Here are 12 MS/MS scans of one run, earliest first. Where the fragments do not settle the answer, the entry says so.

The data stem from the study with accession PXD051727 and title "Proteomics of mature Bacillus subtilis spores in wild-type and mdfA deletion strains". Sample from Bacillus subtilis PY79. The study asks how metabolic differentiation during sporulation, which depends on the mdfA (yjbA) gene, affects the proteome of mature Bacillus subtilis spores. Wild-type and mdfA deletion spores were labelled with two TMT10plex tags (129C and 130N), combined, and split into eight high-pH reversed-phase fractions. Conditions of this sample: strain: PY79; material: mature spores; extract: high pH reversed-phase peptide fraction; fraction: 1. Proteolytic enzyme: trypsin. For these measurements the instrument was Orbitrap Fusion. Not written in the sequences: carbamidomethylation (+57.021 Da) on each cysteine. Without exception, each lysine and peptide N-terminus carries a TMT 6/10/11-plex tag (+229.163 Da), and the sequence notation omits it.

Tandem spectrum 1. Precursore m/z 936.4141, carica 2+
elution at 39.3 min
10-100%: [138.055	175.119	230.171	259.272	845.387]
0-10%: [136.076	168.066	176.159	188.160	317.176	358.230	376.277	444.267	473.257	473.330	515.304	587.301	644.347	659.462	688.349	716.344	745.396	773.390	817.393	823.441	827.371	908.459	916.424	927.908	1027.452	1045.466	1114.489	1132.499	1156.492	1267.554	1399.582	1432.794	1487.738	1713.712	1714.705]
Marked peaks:
y1 +R 175.12
y6 827.37
y8 +AE 1027.45
y9 +E 1156.49
y11 +NE 1399.58
b1 +Q 358.23
b2 +D 473.26
b3 +N 587.30
b4 +E 716.34
b5 +E 845.39
b6 +A 916.42
b7 +E 1045.47
b8 +S 1132.50
b8-H2O 1114.49
a4 688.35
a5 817.39
precursor-NH3++ 927.91
imm(Y) 136.08
whole tag 230.17
What it could be:
* QDNEEAESYWSER - secure
Error: -1.9 ppm
Species: Bacillus subtilis
Measured neutral mass: 1870.814 Da

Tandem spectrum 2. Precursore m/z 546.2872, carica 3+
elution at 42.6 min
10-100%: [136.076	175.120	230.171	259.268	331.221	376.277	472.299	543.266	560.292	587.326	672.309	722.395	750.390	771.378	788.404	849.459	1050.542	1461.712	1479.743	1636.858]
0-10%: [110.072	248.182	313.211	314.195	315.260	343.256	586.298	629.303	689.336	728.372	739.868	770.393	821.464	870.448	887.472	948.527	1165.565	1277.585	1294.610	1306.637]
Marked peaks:
y1 +R 175.12
y2 +R 331.22
y4 +ND 560.29
y5 +E 689.34
y6 +V 788.40
y7 +V 887.47
y8 +Y 1050.54
y9 +D 1165.57
y10 +E 1294.61
b1 +I 343.26
b2 +E 472.30
b3 +D 587.33
b4 +Y 750.39
b5 +V 849.46
b6 +V 948.53
b9 +END 1306.64
y2-H2O 313.21
y2-NH3 314.20
y4-NH3 543.27
y5-NH3 672.31
y6-H2O 770.39
y6-NH3 771.38
y7-NH3 870.45
y10-NH3 1277.59
a1 315.26
a4 722.40
a5 821.46
precursor 1636.86
imm(Y) 136.08
whole tag 230.17
What it could be:
* IEDYVVENDRR - secure
Error: -1.3 ppm
Species: Bacillus subtilis
Measured neutral mass: 1635.840 Da

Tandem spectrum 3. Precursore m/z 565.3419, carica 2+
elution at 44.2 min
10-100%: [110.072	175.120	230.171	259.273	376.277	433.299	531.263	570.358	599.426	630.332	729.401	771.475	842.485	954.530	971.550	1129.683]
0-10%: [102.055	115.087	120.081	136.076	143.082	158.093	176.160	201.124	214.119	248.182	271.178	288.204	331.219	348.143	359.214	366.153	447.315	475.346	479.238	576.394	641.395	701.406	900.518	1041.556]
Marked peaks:
y1 +R 175.12
y2 +I 288.20
y5 +VVI 599.43
y7 +GD 771.48
b1 +E 359.21
b3 +GD 531.26
b4 +V 630.33
b5 +V 729.40
b6 +I 842.49
y1-NH3 158.09
y2-NH3 271.18
a1 331.22
a5 701.41
precursor 1129.68
imm(E) 102.06
whole tag 230.17
What it could be:
* EGDVVIIR - secure
Error: -1.2 ppm
Species: Bacillus subtilis
Measured neutral mass: 1128.669 Da

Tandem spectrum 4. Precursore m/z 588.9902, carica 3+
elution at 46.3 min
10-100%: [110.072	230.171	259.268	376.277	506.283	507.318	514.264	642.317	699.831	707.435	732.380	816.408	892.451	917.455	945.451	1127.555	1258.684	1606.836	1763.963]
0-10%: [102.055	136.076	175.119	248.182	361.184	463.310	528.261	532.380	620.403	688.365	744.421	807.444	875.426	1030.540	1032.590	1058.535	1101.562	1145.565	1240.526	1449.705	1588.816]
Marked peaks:
y1 +K 376.28
y2 +M 507.32
y3 +L 620.40
y4 +S 707.44
b5 816.41
b6 +E 945.45
b7 +I 1058.54
b8 +S 1145.57
b8-H2O 1127.56
a6 917.46
a7 1030.54
imm(E) 102.06
whole tag 230.17
What it could be:
* REEGDEISLMK - secure
Error: -0.3 ppm
Species: Bacillus subtilis
Measured neutral mass: 1763.949 Da

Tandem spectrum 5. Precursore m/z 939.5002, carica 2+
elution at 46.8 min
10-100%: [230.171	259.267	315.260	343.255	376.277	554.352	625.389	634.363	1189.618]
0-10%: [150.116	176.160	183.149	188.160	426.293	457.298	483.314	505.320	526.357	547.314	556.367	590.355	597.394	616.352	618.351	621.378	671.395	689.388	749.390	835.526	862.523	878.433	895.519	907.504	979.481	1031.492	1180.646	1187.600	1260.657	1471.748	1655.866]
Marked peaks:
y1 +K 376.28
y2 +E 505.32
y3 +E 634.36
y4 +D 749.39
y5 +E 878.43
y6 +T 979.48
y8 +PI 1189.62
y9 +A 1260.66
b1 +I 343.26
b3 +M[+15.9949]G 547.31
b4 +A 618.35
b5 +A 689.39
y3-H2O 616.35
y12-CH4SO 1471.75
b2-CH4SO 426.29
b3-CH4SO 483.31
b4-CH4SO 554.35
b5-CH4SO 625.39
b7-CH4SO 835.53
b10-CH4SO 1180.65
a1 315.26
a4 590.36
precursor-CH4SO++ 907.50
whole tag 230.17
What it could be:
* IM[+15.9949]GAAPITEDEEK - secure
Error: +0.0 ppm
Species: Bacillus subtilis
Measured neutral mass: 1876.986 Da

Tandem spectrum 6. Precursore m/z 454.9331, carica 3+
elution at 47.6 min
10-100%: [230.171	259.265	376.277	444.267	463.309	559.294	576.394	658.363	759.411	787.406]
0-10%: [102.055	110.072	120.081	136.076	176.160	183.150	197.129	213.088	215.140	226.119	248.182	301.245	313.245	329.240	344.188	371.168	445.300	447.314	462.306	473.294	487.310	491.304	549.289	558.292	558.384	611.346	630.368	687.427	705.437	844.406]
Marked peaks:
y1 +K 376.28
y2 +S 463.31
y3 +L 576.39
y4 +E 705.44
b1 +V 329.24
b2 +D 444.27
b3 +D 559.29
b4 +V 658.36
b5 +E 787.41
y2-H2O 445.30
y3-H2O 558.38
y4-H2O 687.43
a1 301.25
a4 630.37
a5 759.41
imm(E) 102.06
whole tag 230.17
What it could be:
* VDDVELSK - secure
Error: -2.4 ppm
Species: Bacillus subtilis
Measured neutral mass: 1361.777 Da

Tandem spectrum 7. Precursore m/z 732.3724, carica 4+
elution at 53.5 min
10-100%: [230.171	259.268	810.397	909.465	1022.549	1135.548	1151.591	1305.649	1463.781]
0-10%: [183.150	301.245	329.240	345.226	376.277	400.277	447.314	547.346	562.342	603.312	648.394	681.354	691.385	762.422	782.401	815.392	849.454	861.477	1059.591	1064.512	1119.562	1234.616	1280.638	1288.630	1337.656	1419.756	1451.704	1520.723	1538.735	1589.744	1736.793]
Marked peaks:
y1 +K 376.28
y2 +A 447.31
y3 +D 562.34
y4 +E 691.39
y5 +A 762.42
y6 +S 849.45
y8 +PL 1059.59
b4 681.35
b5 +E 810.40
b6 +V 909.47
b7 +I 1022.55
b8 +E 1151.59
b9 +E 1280.64
b10 +G 1337.66
b11 +N 1451.70
b12 +S 1538.74
b12-H2O 1520.72
b14-H2O 1736.79
a5 782.40
whole tag 230.17
What it could be:
* AENHEVIEEGNSSELPLSAEDAK - secure
Error: -0.1 ppm
Species: Bacillus subtilis
Measured neutral mass: 2925.460 Da
Probable second peptide in the scan: VAFTPDEEIGR, 2+, precursor 731.89. Ions: y3 345.23, b2 400.28, b3 547.35, y5 603.31, b4 648.39, y7 815.39

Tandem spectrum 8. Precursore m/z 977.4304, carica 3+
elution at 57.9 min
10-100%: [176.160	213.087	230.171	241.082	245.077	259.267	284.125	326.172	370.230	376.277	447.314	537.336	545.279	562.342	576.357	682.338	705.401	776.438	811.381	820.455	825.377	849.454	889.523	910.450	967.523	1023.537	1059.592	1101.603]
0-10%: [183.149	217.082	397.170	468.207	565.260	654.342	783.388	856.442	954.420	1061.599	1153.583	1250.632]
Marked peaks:
y1 +K 376.28
y2 +A 447.31
y3 +E 576.36
y4 +E 705.40
y5 +A 776.44
y6 +L 889.52
y8 +PD 1101.60
b1 +S[+79.9663] 397.17
b2 +A 468.21
b3 +P 565.26
b5 +PY 825.38
b6 +E 954.42
b2-H3PO4 370.23
b6-H3PO4 856.44
PDL internal 326.17
whole tag 230.17
What it could be:
* S[+79.9663]APPYEEEDEDEEPDLAEEAK - secure
Error: +0.3 ppm
Species: Bacillus subtilis
Measured neutral mass: 2929.269 Da

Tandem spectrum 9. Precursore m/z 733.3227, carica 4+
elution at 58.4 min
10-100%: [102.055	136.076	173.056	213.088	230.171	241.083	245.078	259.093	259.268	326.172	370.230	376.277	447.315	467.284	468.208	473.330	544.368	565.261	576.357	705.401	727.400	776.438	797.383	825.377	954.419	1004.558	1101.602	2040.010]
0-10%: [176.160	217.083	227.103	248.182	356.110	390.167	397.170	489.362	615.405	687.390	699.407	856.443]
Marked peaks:
y1 +K 376.28
y2 +A 447.32
y3 +E 576.36
y4 +E 705.40
y5 +A 776.44
y7 +DL 1004.56
y8 +P 1101.60
b1 +S[+79.9663] 397.17
b2 +A 468.21
b3 +P 565.26
b5 +PY 825.38
b6 +E 954.42
y4-H2O 687.39
b2-H3PO4 370.23
b3-H3PO4 467.28
b5-H3PO4 727.40
b6-H3PO4 856.44
a5 797.38
PD internal 213.09
ED-CO internal 217.08
EP internal 227.10
EE-H2O internal 241.08
ED internal 245.08
EE internal 259.09
PDL internal 326.17
PYE internal 390.17
imm(E) 102.06
imm(Y) 136.08
whole tag 230.17
What it could be:
* S[+79.9663]APPYEEEDEDEEPDLAEEAK - secure
Error: -2.3 ppm
Species: Bacillus subtilis
Measured neutral mass: 2929.262 Da

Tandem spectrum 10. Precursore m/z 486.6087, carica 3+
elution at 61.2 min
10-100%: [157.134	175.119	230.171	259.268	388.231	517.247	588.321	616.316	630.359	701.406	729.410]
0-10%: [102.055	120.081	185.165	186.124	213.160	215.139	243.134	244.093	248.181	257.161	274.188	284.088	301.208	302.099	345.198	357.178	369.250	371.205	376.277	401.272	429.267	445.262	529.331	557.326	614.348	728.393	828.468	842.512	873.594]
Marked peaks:
y1 +R 175.12
y2 +V 274.19
y3 +N 388.23
y5 +LE 630.36
y7 +LV 842.51
b1 +D 345.20
b3 +GD 517.25
b4 +V 616.32
b6 +LV 828.47
y2-NH3 257.16
y3-NH3 371.21
a4 588.32
precursor++ 729.41
VL-CO internal 185.17
VL internal 213.16
LE-CO internal 215.14
LE internal 243.13
EN internal 244.09
LEN internal 357.18
imm(E) 102.06
whole tag 230.17
What it could be:
* DGDVLVLENVR - secure
Error: -3.1 ppm
Species: Bacillus subtilis
Measured neutral mass: 1456.804 Da

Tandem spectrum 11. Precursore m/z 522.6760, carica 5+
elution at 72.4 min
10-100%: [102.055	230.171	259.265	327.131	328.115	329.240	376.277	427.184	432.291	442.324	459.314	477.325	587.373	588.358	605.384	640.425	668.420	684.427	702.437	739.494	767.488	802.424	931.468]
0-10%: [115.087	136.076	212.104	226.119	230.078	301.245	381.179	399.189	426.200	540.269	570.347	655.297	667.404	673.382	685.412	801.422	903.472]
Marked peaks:
y1 +K 376.28
y2 +T 477.33
y3 +Q 605.38
y4 +P 702.44
b1 +V 329.24
b2 +L 442.32
b4 +PE 668.42
b5 +V 767.49
y2-H2O 459.31
y3-H2O 587.37
y3-NH3 588.36
y4-H2O 684.43
y4-NH3 685.41
a1 301.25
a4 640.43
a5 739.49
PN internal 212.10
PQ internal 226.12
ND internal 230.08
PND internal 327.13
VPND internal 426.20
imm(E) 102.06
whole tag 230.17
What it could be:
* VLPEVPNDVIDNEDEPQTK - probable
Error: -7.7 ppm
Species: Bacillus subtilis
Measured neutral mass: 2608.344 Da

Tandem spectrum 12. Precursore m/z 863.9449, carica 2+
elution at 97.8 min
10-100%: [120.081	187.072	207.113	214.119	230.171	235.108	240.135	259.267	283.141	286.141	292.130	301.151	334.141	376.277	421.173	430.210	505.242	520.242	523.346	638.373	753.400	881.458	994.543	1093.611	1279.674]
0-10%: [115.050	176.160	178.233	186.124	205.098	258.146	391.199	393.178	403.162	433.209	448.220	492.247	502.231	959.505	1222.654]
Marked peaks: none made
What it could be: none found
Measured neutral mass: 1725.875 Da